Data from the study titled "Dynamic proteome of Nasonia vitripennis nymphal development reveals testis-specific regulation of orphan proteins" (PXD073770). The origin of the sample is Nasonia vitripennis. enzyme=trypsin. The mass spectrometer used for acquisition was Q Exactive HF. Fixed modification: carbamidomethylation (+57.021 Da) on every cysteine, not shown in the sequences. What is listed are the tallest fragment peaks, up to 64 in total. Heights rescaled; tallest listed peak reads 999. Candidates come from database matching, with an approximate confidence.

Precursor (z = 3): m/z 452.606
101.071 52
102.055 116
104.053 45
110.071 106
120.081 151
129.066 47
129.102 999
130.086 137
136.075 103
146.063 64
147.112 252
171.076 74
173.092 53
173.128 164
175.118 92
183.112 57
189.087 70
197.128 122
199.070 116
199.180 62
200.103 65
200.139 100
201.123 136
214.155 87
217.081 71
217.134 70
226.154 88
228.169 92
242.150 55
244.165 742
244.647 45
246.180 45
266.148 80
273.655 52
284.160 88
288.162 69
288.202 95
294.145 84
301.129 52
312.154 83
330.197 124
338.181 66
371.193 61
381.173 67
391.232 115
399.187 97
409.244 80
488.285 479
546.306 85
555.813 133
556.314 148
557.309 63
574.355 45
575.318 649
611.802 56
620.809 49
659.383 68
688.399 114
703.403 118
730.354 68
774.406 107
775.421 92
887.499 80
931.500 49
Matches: {"VKQLLDLHYVK": 0.99}
Molecular formula: C64H106N16O16 | Intensity explained: 34% | Bonds covered: 8 of 10 | Neutral mass: 1354.796 Da | Residues whose order the peaks leave open: V1-K2, Q3-L4
Peak labels: y1 = 147.11; y2 = 246.18; y3 = 409.24; y4 = 546.31; y4++ = 273.66; y5 = 659.38; y5++ = 330.20; y6 = 774.41; y7 = 887.50; b2 = 228.17; b9++ = 555.81; y1-H2O = 129.10; y1-NH3 = 130.09; y9-NH3++ = 556.31; b4-H2O++ = 226.15; Q immonium = 101.07; H immonium = 110.07; Y immonium = 136.08
Probable second peptide in the scan: ESISPFPK (2+), giving b2 = 217.08; y2 = 244.17; y3 = 391.23; y4 = 488.29; y5 = 575.32; y6 = 688.40